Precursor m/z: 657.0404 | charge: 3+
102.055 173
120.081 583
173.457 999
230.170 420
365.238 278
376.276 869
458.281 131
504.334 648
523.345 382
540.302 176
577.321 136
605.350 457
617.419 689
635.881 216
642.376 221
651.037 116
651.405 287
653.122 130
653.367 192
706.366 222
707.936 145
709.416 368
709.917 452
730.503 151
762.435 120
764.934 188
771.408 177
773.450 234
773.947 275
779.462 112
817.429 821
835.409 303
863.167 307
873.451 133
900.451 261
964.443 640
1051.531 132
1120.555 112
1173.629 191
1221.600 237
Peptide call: [TMT6plex]-VEFPDFSSTILQK[TMT6plex] [almost certain]
Theoretical neutral mass: 1968.0974 Da
Error: +1.0 ppm
Intensity explained: 44%
Bonds covered: 8 of 12
Species: Homo sapiens
Fragment ions:
y1 376.28
y2 504.33
y3 617.42
y4 730.50
b2 458.28
b3 605.35
b5 817.43
b7 1051.53
b8-H2O 1120.56
b9-H2O 1221.60
prec-H2O+++ 651.04
E immonium 102.06
F immonium 120.08
tag ion 230.17

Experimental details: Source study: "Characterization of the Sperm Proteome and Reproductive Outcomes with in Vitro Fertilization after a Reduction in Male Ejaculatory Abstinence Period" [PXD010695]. Taxon: Homo sapiens. Sample details: material: sperm from semen; clinical group: normal. Digestion enzyme: trypsin. MS instrument: Orbitrap Fusion | fragmentation: HCD.